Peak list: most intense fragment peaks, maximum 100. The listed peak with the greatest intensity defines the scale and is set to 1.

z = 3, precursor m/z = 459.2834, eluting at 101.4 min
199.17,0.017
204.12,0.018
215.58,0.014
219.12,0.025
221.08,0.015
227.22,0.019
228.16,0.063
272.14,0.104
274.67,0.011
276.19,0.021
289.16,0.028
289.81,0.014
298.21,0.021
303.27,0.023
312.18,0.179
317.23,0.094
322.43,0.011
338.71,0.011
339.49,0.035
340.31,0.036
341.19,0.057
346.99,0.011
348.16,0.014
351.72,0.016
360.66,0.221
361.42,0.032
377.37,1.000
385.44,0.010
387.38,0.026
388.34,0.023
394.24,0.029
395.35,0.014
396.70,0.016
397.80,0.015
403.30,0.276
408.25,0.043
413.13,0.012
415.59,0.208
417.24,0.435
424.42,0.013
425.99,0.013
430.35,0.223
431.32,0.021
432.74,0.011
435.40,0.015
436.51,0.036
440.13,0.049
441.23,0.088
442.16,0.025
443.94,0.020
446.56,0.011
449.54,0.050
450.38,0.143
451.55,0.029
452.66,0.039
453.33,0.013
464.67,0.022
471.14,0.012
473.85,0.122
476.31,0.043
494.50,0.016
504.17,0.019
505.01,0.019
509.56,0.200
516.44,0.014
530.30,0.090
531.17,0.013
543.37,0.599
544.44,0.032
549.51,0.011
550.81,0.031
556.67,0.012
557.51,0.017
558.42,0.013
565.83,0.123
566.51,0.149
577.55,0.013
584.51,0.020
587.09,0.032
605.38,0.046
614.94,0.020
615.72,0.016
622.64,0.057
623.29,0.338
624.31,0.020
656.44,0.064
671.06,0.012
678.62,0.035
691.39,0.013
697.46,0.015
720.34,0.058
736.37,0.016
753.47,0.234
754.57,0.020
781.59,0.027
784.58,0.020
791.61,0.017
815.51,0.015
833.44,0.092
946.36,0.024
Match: FKAFEPILLLGK (99%)
Elemental formula: C69H110N14O15 | Calculated mass: 1374.8275 Da | Matched intensity: 60% | Bonds covered: 7 of 11 | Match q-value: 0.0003 | Organism: Pisum sativum | Observed mass: 1374.828 Da | Order not fixed by the main ion series: A3-E5, L10-K12
Peaks accounted for: 272.14 = y5++, 276.19 = b2+, 312.18 = b5++, 317.23 = y3+, 360.66 = b6++, 377.37 = y7++, 417.24 = b7++, 430.35 = y4+, 431.32 = y4+ isotope, 473.85 = b8++, 476.31 = b4-H2O+, 530.30 = b9++, 543.37 = y5+, 544.44 = y5+ isotope, 550.81 = y10++, 605.38 = b5-H2O+, 614.94 = y11++, 623.29 = b5+, 624.31 = b5+ isotope, 656.44 = y6+, 720.34 = b6+, 753.47 = y7+, 754.57 = y7+ isotope, 833.44 = b7+

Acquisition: Sample species: Lathyrus oleraceus. Sample details: strain: k-3358 (low responsive); material: root; treatment: non-inoculated control; time: 4 weeks growth; medium: non-sterile soil. Peptides were generated by digestion with trypsin. MS instrument: LTQ Orbitrap | fragmentation: CID. Fragment tolerance: 0.5 m/z.